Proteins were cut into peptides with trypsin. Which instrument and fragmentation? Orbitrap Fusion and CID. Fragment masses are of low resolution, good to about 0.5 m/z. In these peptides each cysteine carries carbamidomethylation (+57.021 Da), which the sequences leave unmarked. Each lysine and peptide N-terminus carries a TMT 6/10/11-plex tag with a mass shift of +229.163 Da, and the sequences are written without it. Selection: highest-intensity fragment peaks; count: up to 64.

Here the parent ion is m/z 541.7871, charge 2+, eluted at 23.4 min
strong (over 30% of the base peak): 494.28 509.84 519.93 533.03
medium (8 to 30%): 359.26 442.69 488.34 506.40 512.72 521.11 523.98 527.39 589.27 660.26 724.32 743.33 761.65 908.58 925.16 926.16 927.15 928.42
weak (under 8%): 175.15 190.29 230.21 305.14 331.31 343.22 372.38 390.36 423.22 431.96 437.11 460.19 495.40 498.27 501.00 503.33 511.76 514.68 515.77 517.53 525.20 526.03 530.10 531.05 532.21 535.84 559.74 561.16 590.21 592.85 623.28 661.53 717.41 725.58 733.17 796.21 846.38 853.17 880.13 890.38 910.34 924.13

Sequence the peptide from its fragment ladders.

The neutral mass is 1081.560 Da for the 2+ precursor at m/z 541.7871.

Stepping through the y ions from the C-terminus, beginning from water plus a proton (19.018):
y1 175.15: +156.13 = R
y3 423.22: +248.07 = a mass that would fit F + T, or M(+15.99) + T
y4 494.28: +71.06 = A
y5 623.28: +129.00 = E
y6 724.32: +101.04 = T
Spacing between the final y ion and MH+: 358.25 = E with the terminal +229.16

In the b series, reading runs from the N-terminus and begins at a proton (1.007):
b1 359.26: +358.25 = E with the terminal +229.16
b2 460.19: +100.93 = T
b3 589.27: +129.08 = E
b4 660.26: +70.99 = A
b6 908.58: +248.32 = a mass that would fit F + T, or M(+15.99) + T
Beyond the last b ion, up to the whole peptide (MH+, less water): 155.98 = R

Together the steps give ETEA{248.32}R, with each open stretch written as its mass.

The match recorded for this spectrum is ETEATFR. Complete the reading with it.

Gap 248.32 -> TF (248.116)
Whole peptide: calculated 1081.561 Da, measured 1081.560.

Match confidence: 99%
Peak labels: 533.03 parent-18^2+; 494.28 y4; 589.27 b3; 724.32 y6; 908.58 b6; 660.26 b4; 359.26 b1; 743.33 b5-18; 890.38 b6-18; 175.15 y1; 423.22 y3; 305.14 y2-17; 331.31 a1; 460.19 b2; 495.40 y4 iso1; 590.21 b3 iso1; 623.28 y5